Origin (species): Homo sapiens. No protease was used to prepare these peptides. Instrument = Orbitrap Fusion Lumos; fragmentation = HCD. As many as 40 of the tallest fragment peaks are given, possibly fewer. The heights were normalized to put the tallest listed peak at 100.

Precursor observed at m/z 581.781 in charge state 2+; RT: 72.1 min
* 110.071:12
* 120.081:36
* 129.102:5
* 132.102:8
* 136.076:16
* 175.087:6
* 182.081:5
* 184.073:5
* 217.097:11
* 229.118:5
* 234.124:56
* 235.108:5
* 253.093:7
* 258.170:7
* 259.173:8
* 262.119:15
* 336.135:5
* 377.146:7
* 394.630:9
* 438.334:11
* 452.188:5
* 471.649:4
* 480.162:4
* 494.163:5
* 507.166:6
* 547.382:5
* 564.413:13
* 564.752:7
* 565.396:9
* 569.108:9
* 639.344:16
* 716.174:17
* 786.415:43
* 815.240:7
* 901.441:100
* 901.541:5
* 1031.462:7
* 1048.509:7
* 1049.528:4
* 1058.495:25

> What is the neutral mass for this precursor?
The calculation (m/z − 1.00728) × 2 returns 1161.547 Da.

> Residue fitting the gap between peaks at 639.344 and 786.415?
The spacing of 147.071 matches phenylalanine (F), whose residue mass is 147.068.

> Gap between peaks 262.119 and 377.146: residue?
The gap equals 115.027 and corresponds to aspartate (D), which has a residue mass of 115.027.

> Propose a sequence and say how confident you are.
  NFDFTRSYL (confidence 0.99)

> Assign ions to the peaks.
m/z 132.102: y1
m/z 639.344: y5
m/z 786.415: y6
m/z 901.441: y7
m/z 1048.509: y8
m/z 262.119: b2
m/z 377.146: b3
m/z 1031.462: b8
m/z 234.124: a2
m/z 120.081: imm F
m/z 136.076: imm Y

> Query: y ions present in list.
y1, y5, y6, y7 and y8.